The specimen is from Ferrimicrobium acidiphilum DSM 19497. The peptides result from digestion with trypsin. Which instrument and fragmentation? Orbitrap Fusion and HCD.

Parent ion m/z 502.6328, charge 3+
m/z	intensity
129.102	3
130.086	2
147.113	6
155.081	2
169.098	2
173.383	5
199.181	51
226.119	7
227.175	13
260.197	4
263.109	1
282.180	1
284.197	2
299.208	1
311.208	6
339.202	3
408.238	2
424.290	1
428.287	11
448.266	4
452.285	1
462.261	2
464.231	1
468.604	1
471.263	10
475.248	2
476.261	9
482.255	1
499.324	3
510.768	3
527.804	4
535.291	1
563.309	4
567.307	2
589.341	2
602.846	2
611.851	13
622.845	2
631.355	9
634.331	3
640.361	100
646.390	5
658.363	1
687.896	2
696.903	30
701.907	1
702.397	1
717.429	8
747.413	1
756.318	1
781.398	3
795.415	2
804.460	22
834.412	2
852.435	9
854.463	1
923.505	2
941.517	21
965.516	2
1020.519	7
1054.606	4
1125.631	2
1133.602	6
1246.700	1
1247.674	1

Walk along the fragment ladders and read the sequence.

The precursor ion at m/z 502.6328 carries charge 3+, so its neutral mass is 1504.877 Da.

With water plus a proton (19.018) as the starting point, the y ladder from the C-terminus reads:
y1 147.113: +128.095 = K
y2 260.197: +113.084 = L/I
y4 428.287: +168.090 = tentatively A + P, order unknown
y5 499.324: +71.037 = A
y6 646.390: +147.066 = F
y7 717.429: +71.039 = A
y8 804.460: +87.031 = S
y9 941.517: +137.057 = H
y10 1054.606: +113.089 = L/I
y11 1125.631: +71.025 = A
Remaining mass between the last y ion and MH+: 380.25 = a gap, not read here

Starting from a proton (1.007), the b series reads from the N-terminus:
b2 227.175: +226.168 = a mass that would fit L/I + L/I
b3 284.197: +57.022 = G
b5 452.285: +168.088 = tentatively A + P, order unknown
b ion 1246.700: +794.415 = a gap, not read here
Whole peptide (MH+, less water) minus the last b ion: 241.17 = tentatively K + L/I, order unknown

The complement of y 1125.631 lies 97.06 from b 284.197: P

These steps get as far as <226.168>GPALHSAFA<168.090>LK, leaving the gaps open. Each L may be isoleucine.

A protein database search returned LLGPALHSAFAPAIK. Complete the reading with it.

226.168: LL, 226.168 by calculation
168.090: PA, 168.090 by calculation
The whole peptide comes to 1504.877 Da, against 1504.877 measured.

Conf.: firm
Fragment ions:
m/z 640.36: y13++
m/z 199.18: a2
m/z 696.90: y14++
m/z 804.46: y8
m/z 941.52: y9
m/z 227.18: b2
m/z 611.85: y12++
m/z 428.29: y4
m/z 471.26: y9++
m/z 631.36: y13-H2O++
m/z 717.43: y7
m/z 226.12: int. GPA
m/z 147.11: y1
m/z 646.39: y6
m/z 527.80: y10++
m/z 260.20: y2
m/z 1054.61: y10
m/z 499.32: y5
m/z 129.10: y1-H2O
m/z 339.20: int. LGPA
m/z 408.24: y12+++
m/z 1125.63: y11
m/z 284.20: b3
m/z 155.08: int. GP
m/z 169.10: int. PA
m/z 923.51: y9-H2O
m/z 687.90: y14-H2O++
m/z 462.26: y9-H2O++
m/z 130.09: y1-NH3
m/z 602.85: y12-H2O++
m/z 282.18: int. PAL
m/z 452.29: b5
m/z 1246.70: b13
m/z 424.29: a5